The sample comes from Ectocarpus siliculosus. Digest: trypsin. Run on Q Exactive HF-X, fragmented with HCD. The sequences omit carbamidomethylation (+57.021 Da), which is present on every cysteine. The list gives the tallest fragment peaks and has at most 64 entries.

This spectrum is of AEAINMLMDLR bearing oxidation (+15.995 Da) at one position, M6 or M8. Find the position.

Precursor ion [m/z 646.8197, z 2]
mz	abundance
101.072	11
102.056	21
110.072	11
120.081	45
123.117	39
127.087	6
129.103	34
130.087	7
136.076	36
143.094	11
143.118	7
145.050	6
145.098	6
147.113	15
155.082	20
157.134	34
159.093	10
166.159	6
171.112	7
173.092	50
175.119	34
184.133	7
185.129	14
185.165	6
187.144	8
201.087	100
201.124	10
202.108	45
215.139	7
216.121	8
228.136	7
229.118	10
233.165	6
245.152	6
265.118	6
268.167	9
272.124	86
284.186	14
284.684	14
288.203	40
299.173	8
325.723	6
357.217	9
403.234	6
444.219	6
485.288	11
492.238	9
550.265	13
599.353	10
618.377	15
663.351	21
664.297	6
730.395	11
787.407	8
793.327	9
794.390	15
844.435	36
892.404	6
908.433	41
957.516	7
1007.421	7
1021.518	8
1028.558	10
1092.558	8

ion(s): y4+ at 550.265 and y5+ at 663.351 | fits: M8 | does not fit: M6. It sits on M8: AEAINMLM(ox)DLR.

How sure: 99%
Fragment matches:
mz,ion
175.12,y1+
288.20,y2+
403.23,y3+
550.27,y4+
663.35,y5+
794.39,y6+
908.43,y7+
1021.52,y8+
1092.56,y9+
201.09,b2+
272.12,b3+
599.35,y5-CH4SO+
730.40,y6-CH4SO+
844.44,y7-CH4SO+
957.52,y8-CH4SO+
1028.56,y9-CH4SO+
173.09,a2+
299.17,AIN internal
102.06,imm E